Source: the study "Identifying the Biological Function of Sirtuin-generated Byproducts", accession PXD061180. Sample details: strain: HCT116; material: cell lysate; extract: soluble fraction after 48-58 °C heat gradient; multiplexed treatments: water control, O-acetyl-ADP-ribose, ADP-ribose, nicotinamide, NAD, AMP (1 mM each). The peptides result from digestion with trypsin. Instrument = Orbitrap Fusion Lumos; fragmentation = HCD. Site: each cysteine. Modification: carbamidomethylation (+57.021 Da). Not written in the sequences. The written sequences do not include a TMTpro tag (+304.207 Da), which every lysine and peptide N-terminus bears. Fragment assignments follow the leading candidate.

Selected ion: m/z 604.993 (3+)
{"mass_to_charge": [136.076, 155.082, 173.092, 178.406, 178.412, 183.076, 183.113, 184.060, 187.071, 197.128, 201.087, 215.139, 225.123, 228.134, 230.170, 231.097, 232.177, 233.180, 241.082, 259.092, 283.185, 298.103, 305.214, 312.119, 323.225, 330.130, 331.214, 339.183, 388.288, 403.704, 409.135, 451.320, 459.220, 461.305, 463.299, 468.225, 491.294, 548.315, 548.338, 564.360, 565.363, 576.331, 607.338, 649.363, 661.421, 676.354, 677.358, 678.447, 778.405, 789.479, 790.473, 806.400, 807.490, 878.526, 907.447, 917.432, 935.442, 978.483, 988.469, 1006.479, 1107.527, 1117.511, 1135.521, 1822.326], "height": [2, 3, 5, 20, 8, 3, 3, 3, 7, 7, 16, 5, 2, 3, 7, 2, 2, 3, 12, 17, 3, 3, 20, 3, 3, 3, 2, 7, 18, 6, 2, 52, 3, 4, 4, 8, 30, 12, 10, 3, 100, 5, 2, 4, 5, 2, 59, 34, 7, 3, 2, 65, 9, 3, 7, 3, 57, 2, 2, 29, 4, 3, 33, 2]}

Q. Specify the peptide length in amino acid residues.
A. Residue count: 10.

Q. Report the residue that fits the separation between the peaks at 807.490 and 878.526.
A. The gap is 71.036, which matches alanine (A), residue mass 71.037.

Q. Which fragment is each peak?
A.
* 451.320 = y1 +K
* 565.363 = y2 +N
* 283.185 = y2(2+)
* 678.447 = y3 +L
* 807.490 = y4 +E
* 878.526 = y5 +A
* 491.294 = b1 +W
* 548.315 = b2 +G
* 677.358 = b3 +E
* 806.400 = b4 +E
* 935.442 = b5 +E
* 1006.479 = b6 +A
* 1135.521 = b7 +E
* 548.338 = y2-NH3
* 661.421 = y3-NH3
* 331.214 = y3-NH3(2+)
* 789.479 = y4-H2O
* 917.432 = b5-H2O
* 988.469 = b6-H2O
* 1117.511 = b7-H2O
* 463.299 = a1
* 649.363 = a3
* 778.405 = a4
* 907.447 = a5
* 978.483 = a6
* 1107.527 = a7
* 173.092 = int(EA-CO)
* 183.076 = int(EA-H2O)
* 187.071 = int(GE)
* 201.087 = int(EA)
* 228.134 = int(LN)
* 231.097 = int(EE-CO)
* 241.082 = int(EE-H2O)
* 259.092 = int(EE)
* 312.119 = int(EEA-H2O)
* 330.130 = int(EEA)
* 305.214 = intact tag

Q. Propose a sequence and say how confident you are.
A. {"WGEEEAELNK": 0.99}